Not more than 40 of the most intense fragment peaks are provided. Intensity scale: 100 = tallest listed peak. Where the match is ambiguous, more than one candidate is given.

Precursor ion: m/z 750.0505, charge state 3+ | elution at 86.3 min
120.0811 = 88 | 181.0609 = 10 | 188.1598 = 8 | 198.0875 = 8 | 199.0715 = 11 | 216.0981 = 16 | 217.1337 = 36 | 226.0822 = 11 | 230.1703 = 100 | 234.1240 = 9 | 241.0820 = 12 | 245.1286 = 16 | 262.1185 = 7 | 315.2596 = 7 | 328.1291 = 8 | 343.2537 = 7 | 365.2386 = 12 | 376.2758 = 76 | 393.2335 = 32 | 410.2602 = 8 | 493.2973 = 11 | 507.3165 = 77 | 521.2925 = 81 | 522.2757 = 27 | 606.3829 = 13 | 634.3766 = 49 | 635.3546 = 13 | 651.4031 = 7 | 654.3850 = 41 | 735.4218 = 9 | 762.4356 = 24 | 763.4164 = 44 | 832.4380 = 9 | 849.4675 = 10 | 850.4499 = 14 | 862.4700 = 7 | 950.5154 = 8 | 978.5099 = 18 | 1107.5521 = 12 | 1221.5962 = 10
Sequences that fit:
1. (+229.16)-YQLQ(+0.98)SQENFEPFMK(+229.16) [more likely than not]
2. (+229.16)-YQLQSQ(+0.98)ENFEPFMK(+229.16) [less likely]
3. (+229.16)-YQ(+0.98)LQSQENFEPFMK(+229.16) [less likely]
Positional isomers that this scan does not fully resolve.
Measured neutral mass: 2247.130 Da
Annotation, assuming the first: 120.0811 imm(F) | 198.0875 int SQ-H2O | 216.0981 int SQ | 217.1337 int PF-CO | 230.1703 tag ion | 234.1240 int NF-CO | 245.1286 int PF | 262.1185 int NF | 365.2386 a(1) | 376.2758 y(1) | 393.2335 b(1) | 493.2973 a(2) | 507.3165 y(2) | 521.2925 b(2) | 606.3829 a(3) | 634.3766 b(3) | 654.3850 y(3) | 735.4218 a(4) | 763.4164 b(4) | 832.4380 b(5)-H2O | 850.4499 b(5) | 862.4700 y(5)-H2O | 950.5154 a(6) | 978.5099 b(6) | 1107.5521 b(7) | 1221.5962 b(8)

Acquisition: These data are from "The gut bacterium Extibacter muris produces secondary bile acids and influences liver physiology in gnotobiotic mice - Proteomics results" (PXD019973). The biological source of the sample is Mus musculus. Sample conditions: material: liver. The proteins underwent trypsin digestion. The measurements were made on Q Exactive HF.